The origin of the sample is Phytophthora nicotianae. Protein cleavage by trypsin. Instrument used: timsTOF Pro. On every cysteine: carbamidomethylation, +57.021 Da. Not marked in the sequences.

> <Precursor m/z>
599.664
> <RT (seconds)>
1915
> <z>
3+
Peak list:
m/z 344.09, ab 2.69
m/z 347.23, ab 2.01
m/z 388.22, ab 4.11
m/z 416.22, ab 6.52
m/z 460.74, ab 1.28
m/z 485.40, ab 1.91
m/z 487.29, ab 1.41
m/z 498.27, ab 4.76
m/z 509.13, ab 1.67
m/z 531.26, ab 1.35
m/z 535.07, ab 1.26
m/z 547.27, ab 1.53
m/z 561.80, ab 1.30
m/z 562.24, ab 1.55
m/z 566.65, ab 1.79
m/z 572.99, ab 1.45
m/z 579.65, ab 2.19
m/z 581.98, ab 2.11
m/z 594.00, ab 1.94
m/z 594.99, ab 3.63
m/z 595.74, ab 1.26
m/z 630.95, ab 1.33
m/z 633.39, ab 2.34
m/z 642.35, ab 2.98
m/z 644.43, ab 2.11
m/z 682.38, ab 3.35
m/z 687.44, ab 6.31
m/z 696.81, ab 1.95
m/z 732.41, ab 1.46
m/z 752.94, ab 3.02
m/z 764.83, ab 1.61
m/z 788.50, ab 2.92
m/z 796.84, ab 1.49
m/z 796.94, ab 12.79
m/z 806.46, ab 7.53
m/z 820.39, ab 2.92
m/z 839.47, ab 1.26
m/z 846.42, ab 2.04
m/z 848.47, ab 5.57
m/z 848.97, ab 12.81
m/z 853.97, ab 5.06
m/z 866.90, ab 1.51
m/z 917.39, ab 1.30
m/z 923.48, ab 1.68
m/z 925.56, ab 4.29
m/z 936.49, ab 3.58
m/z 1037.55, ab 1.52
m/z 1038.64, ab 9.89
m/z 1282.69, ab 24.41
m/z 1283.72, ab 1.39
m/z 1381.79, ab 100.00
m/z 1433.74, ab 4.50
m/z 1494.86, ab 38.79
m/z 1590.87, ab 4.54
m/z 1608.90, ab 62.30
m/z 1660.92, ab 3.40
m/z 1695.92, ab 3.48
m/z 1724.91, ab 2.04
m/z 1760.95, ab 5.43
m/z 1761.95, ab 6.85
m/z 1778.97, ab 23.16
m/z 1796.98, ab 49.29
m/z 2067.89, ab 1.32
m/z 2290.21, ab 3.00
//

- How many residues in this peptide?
  Residue count: 16.

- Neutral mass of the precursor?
  Mass (neutral) 1795.970 Da, computed as (m/z − 1.00728) × 3.

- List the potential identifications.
  #1 TSNIVEDLHTIQVLSK (almost certain)

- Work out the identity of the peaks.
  {"y3 +LSK": 347.23, "y6 +IQV": 687.44, "y7 +T": 788.50, "y8 +H": 925.56, "y9 +L": 1038.64, "y11 +ED": 1282.69, "y12 +V": 1381.79, "y13 +I": 1494.86, "y14 +N": 1608.90, "y15 +S": 1695.92, "y15++": 848.47, "b4": 416.22, "y12-H2O++": 682.38, "y14-H2O": 1590.87, "y15-H2O++": 839.47, "b10-NH3++": 547.27, "b13-NH3": 1433.74, "a4": 388.22, "precursor-NH3+++": 594.00, "precursor": 1796.98}

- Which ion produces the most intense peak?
  m/z 1381.79 is labelled y12, which refers to the last 12 residues (VEDLHTIQVLSK), charge 1+.

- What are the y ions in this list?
  y3, y6, y7, y8, y9, y11, y12, y13, y14 and y15.